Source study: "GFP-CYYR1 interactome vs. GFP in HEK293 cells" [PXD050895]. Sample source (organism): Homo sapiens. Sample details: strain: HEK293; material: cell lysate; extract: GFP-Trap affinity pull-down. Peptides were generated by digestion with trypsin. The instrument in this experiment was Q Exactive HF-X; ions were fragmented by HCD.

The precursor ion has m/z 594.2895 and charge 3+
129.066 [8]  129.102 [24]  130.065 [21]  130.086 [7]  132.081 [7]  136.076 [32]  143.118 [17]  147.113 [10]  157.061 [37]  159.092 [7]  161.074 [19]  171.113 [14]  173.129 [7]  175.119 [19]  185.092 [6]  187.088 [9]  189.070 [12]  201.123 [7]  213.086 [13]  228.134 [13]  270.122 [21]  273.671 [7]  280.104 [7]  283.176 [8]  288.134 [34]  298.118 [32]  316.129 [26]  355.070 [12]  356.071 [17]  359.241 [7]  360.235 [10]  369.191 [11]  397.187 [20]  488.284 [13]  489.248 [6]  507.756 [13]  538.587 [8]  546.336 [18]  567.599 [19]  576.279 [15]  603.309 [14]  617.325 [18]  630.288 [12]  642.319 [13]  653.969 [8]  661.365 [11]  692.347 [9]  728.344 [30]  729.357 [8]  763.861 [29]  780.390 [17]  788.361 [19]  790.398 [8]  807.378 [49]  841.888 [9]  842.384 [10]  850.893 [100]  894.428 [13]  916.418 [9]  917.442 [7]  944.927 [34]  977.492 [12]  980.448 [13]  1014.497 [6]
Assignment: KM(ox)NVSPDVNYEELAR (confident)
Molecular formula: C75H121N21O27S; Precursor error: +0.3 ppm; Explained intensity: 15%; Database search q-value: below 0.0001; Organism: Homo sapiens; Measured neutral mass: 1779.847 Da
Matched peaks:
129.066 [8][?]  129.102 [24][?]  130.065 [21][?]  130.086 [7][?]  132.081 [7][?]  136.076 [32][immonium Y]  143.118 [17][?]  147.113 [10][?]  157.061 [37][?]  159.092 [7][?]  161.074 [19][?]  171.113 [14][?]  173.129 [7][?]  175.119 [19][y1]  185.092 [6][?]  187.088 [9][?]  189.070 [12][?]  201.123 [7][?]  213.086 [13][?]  228.134 [13][?]  270.122 [21][?]  273.671 [7][?]  280.104 [7][?]  283.176 [8][?]  288.134 [34][?]  298.118 [32][?]  316.129 [26][?]  355.070 [12][?]  356.071 [17][?]  359.241 [7][y3]  360.235 [10][?]  369.191 [11][?]  397.187 [20][?]  488.284 [13][y4]  489.248 [6][b4]  507.756 [13][?]  538.587 [8][?]  546.336 [18][?]  567.599 [19][?]  576.279 [15][b5]  603.309 [14][?]  617.325 [18][y5]  630.288 [12][?]  642.319 [13][?]  653.969 [8][?]  661.365 [11][?]  692.347 [9][?]  728.344 [30][?]  729.357 [8][?]  763.861 [29][?]  780.390 [17][y6]  788.361 [19][b7]  790.398 [8][?]  807.378 [49][?]  841.888 [9][?]  842.384 [10][?]  850.893 [100][?]  894.428 [13][y7]  916.418 [9][?]  917.442 [7][?]  944.927 [34][?]  977.492 [12][?]  980.448 [13][?]  1014.497 [6][?]